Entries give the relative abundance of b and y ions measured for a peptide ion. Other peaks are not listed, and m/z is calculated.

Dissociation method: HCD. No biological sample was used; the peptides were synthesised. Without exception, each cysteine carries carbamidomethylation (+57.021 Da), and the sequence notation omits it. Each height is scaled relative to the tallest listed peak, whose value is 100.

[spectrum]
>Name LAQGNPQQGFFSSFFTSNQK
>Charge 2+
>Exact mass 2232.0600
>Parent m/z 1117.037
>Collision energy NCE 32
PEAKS
MZ 147.113 INT 11 y1
MZ 185.128 INT 24 b2
MZ 275.171 INT 19 y2
MZ 313.187 INT 29 b3
MZ 370.208 INT 21 b4
MZ 389.214 INT 47 y3
MZ 476.246 INT 92 y4
MZ 484.251 INT 47 b5
MZ 577.294 INT 100 y5
MZ 581.304 INT 13 b6
MZ 709.363 INT 17 b7
MZ 724.362 INT 74 y6
MZ 826.889 INT 3 y14^2
MZ 837.421 INT 13 b8
MZ 871.431 INT 34 y7
MZ 875.415 INT 34 y15^2
MZ 958.463 INT 42 y8
MZ 1041.511 INT 3 b10
MZ 1045.495 INT 61 y9
MZ 1192.563 INT 47 y10
MZ 1275.612 INT 5 b12
MZ 1339.632 INT 22 y11
MZ 1362.644 INT 5 b13
MZ 1396.653 INT 77 y12
MZ 1524.712 INT 28 y13
MZ 1652.770 INT 4 y14
MZ 1749.823 INT 43 y15
MZ 1920.887 INT 3 y17

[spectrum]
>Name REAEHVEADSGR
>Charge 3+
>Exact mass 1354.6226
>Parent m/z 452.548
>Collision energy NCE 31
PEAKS
MZ 175.119 INT 36 y1
MZ 312.148 INT 94 b5^2
MZ 319.172 INT 46 y3
MZ 361.683 INT 14 b6^2
MZ 426.204 INT 26 b7^2
MZ 486.231 INT 84 b4
MZ 505.237 INT 47 y5
MZ 623.290 INT 81 b5
MZ 634.279 INT 100 y6
MZ 733.348 INT 30 y7

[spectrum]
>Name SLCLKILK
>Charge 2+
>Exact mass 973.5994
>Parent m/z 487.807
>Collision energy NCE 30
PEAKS
MZ 147.113 INT 57 y1
MZ 201.123 INT 37 b2
MZ 260.197 INT 26 y2
MZ 361.154 INT 23 b3
MZ 373.281 INT 11 y3
MZ 387.749 INT 44 y6^2
MZ 444.291 INT 17 y7^2
MZ 474.238 INT 9 b4
MZ 501.376 INT 17 y4
MZ 602.333 INT 5 b5
MZ 614.460 INT 27 y5
MZ 715.417 INT 20 b6
MZ 774.491 INT 100 y6
MZ 828.501 INT 11 b7

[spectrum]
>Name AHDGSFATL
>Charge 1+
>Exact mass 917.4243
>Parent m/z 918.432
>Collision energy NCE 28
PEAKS
MZ 209.103 INT 49 b2
MZ 324.130 INT 35 b3
MZ 381.152 INT 25 b4
MZ 468.184 INT 35 b5
MZ 615.252 INT 65 b6
MZ 686.289 INT 100 b7
MZ 787.337 INT 62 b8
MZ 847.394 INT 19 y8

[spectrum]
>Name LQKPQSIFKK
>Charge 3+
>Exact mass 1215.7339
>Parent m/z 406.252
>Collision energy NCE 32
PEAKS
MZ 147.113 INT 39 y1
MZ 211.642 INT 1 y3^2
MZ 242.150 INT 13 b2
MZ 268.184 INT 1 y4^2
MZ 275.208 INT 17 y2
MZ 370.245 INT 1 b3
MZ 375.729 INT 1 y6^2
MZ 398.240 INT 6 b7^2
MZ 422.276 INT 26 y3
MZ 424.255 INT 35 y7^2
MZ 488.303 INT 32 y8^2
MZ 535.360 INT 4 y4
MZ 535.821 INT 3 b9^2
MZ 552.332 INT 4 y9^2
MZ 595.356 INT 1 b5
MZ 622.392 INT 22 y5
MZ 682.388 INT 3 b6
MZ 750.451 INT 7 y6
MZ 847.504 INT 100 y7
MZ 942.541 INT 1 b8
MZ 975.599 INT 1 y8

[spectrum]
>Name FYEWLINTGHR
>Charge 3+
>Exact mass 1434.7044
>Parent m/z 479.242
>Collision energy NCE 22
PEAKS
MZ 175.119 INT 3 y1
MZ 235.627 INT 3 y4^2
MZ 292.649 INT 8 y5^2
MZ 311.139 INT 28 b2
MZ 312.178 INT 2 y2
MZ 349.191 INT 10 y6^2
MZ 369.199 INT 10 y3
MZ 405.733 INT 10 y7^2
MZ 440.182 INT 9 b3
MZ 470.247 INT 12 y4
MZ 498.772 INT 31 y8^2
MZ 563.294 INT 100 y9^2
MZ 584.290 INT 45 y5
MZ 626.261 INT 6 b4
MZ 644.825 INT 41 y10^2
MZ 697.374 INT 16 y6
MZ 739.345 INT 15 b5
MZ 810.458 INT 9 y7
MZ 852.429 INT 2 b6
MZ 966.472 INT 1 b7
MZ 996.537 INT 1 y8

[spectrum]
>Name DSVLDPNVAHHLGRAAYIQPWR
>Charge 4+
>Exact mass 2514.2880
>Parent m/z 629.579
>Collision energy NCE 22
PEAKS
MZ 175.119 INT 1 y1
MZ 203.066 INT 12 b2
MZ 302.135 INT 19 b3
MZ 415.219 INT 7 b4
MZ 458.251 INT 1 y3
MZ 530.246 INT 4 b5
MZ 559.302 INT 1 y14^3
MZ 586.310 INT 1 y4
MZ 592.325 INT 1 y15^3
MZ 609.331 INT 1 y10^2
MZ 662.690 INT 60 y17^3
MZ 665.873 INT 1 y11^2
MZ 686.689 INT 1 b19^3
MZ 701.033 INT 62 y18^3
MZ 734.402 INT 2 y12^2
MZ 738.727 INT 100 y19^3
MZ 771.750 INT 20 y20^3
MZ 802.931 INT 1 y13^2
MZ 838.450 INT 1 y14^2
MZ 993.532 INT 1 y17^2

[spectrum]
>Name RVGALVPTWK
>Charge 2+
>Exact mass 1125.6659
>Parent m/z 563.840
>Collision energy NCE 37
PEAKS
MZ 147.113 INT 39 y1
MZ 249.163 INT 1 b5^2
MZ 256.177 INT 1 b2
MZ 298.698 INT 2 b6^2
MZ 333.192 INT 44 y2
MZ 347.224 INT 1 b7^2
MZ 384.235 INT 5 b4
MZ 397.748 INT 1 b8^2
MZ 434.240 INT 8 y3
MZ 436.255 INT 1 y8^2
MZ 497.319 INT 43 b5
MZ 531.293 INT 25 y4
MZ 596.388 INT 100 b6
MZ 630.361 INT 1 y5
MZ 693.441 INT 2 b7
MZ 743.445 INT 1 y6
MZ 794.488 INT 47 b8
MZ 814.482 INT 1 y7
MZ 871.504 INT 1 y8
MZ 970.572 INT 1 y9
MZ 980.568 INT 7 b9

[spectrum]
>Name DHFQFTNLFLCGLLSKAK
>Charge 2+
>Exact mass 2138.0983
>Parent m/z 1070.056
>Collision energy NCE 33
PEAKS
MZ 147.113 INT 10 y1
MZ 218.150 INT 7 y2
MZ 253.093 INT 100 b2
MZ 346.245 INT 6 y3
MZ 400.162 INT 57 b3
MZ 433.277 INT 20 y4
MZ 528.220 INT 31 b4
MZ 546.361 INT 11 y5
MZ 675.289 INT 20 b5
MZ 716.466 INT 16 y7
MZ 776.336 INT 9 b6
MZ 876.497 INT 22 y8
MZ 890.379 INT 11 b7
MZ 944.013 INT 9 y16^2
MZ 989.581 INT 14 y9
MZ 997.004 INT 5 b17^2
MZ 1003.463 INT 24 b8
MZ 1012.543 INT 14 y17^2
MZ 1136.650 INT 18 y10
MZ 1150.532 INT 11 b9
MZ 1249.734 INT 7 y11
MZ 1263.616 INT 9 b10
MZ 1363.777 INT 16 y12
MZ 1464.824 INT 25 y13
MZ 1611.893 INT 17 y14
MZ 1739.951 INT 12 y15
MZ 1887.020 INT 6 y16

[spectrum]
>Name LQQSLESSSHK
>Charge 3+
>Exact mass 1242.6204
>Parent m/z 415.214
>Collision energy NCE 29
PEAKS
MZ 147.113 INT 22 y1
MZ 229.622 INT 2 y4^2
MZ 242.150 INT 35 b2
MZ 273.138 INT 14 y5^2
MZ 284.172 INT 17 y2
MZ 337.659 INT 2 y6^2
MZ 370.208 INT 11 b3
MZ 371.204 INT 16 y3
MZ 394.201 INT 9 y7^2
MZ 437.717 INT 5 y8^2
MZ 457.241 INT 22 b4
MZ 458.236 INT 28 y4
MZ 501.746 INT 2 y9^2
MZ 545.268 INT 100 y5
MZ 549.265 INT 2 b10^2
MZ 570.325 INT 4 b5
MZ 674.310 INT 50 y6
MZ 787.394 INT 13 y7
MZ 874.427 INT 18 y8

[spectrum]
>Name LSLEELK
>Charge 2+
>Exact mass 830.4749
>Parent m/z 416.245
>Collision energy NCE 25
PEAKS
MZ 147.113 INT 3 y1
MZ 201.123 INT 25 b2
MZ 260.197 INT 11 y2
MZ 314.207 INT 1 b3
MZ 316.187 INT 4 y5^2
MZ 359.703 INT 1 y6^2
MZ 389.239 INT 5 y3
MZ 443.250 INT 1 b4
MZ 518.282 INT 16 y4
MZ 572.293 INT 2 b5
MZ 631.366 INT 66 y5
MZ 718.398 INT 100 y6

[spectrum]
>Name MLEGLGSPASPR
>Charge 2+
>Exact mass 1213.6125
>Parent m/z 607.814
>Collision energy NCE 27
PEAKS
MZ 175.119 INT 2 y1
MZ 245.132 INT 38 b2
MZ 272.172 INT 8 y2
MZ 359.204 INT 4 y3
MZ 374.174 INT 11 b3
MZ 430.241 INT 3 y4
MZ 431.196 INT 16 b4
MZ 485.751 INT 6 y10^2
MZ 527.294 INT 39 y5
MZ 542.293 INT 5 y11^2
MZ 544.280 INT 8 b5
MZ 614.326 INT 12 y6
MZ 671.347 INT 100 y7
MZ 688.333 INT 2 b7
MZ 784.431 INT 12 y8
MZ 841.453 INT 52 y9
MZ 970.495 INT 53 y10
MZ 1083.579 INT 4 y11

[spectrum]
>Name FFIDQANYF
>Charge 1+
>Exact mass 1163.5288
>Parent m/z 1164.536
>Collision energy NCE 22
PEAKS
MZ 295.144 INT 5 b2
MZ 408.228 INT 3 b3
MZ 443.193 INT 1 y3
MZ 514.230 INT 1 y4
MZ 523.255 INT 7 b4
MZ 642.288 INT 9 y5
MZ 651.314 INT 17 b5
MZ 722.351 INT 35 b6
MZ 757.315 INT 9 y6
MZ 836.394 INT 26 b7
MZ 870.399 INT 7 y7
MZ 999.457 INT 100 b8
MZ 1017.468 INT 2 y8

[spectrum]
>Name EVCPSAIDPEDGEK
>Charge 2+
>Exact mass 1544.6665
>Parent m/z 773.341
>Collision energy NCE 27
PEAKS
MZ 147.113 INT 2 y1
MZ 229.118 INT 11 b2
MZ 276.155 INT 1 y2
MZ 333.177 INT 8 y3
MZ 389.149 INT 33 b3
MZ 448.204 INT 4 y4
MZ 451.709 INT 1 y8^2
MZ 486.202 INT 1 b4
MZ 530.743 INT 1 y10^2
MZ 573.234 INT 1 b5
MZ 577.246 INT 1 y5
MZ 579.270 INT 42 y11^2
MZ 644.271 INT 10 b6
MZ 659.285 INT 91 y12^2
MZ 674.299 INT 67 y6
MZ 757.355 INT 3 b7
MZ 789.326 INT 35 y7
MZ 872.382 INT 1 b8
MZ 902.410 INT 26 y8
MZ 973.447 INT 15 y9
MZ 1060.479 INT 12 y10
MZ 1157.532 INT 100 y11
MZ 1317.563 INT 7 y12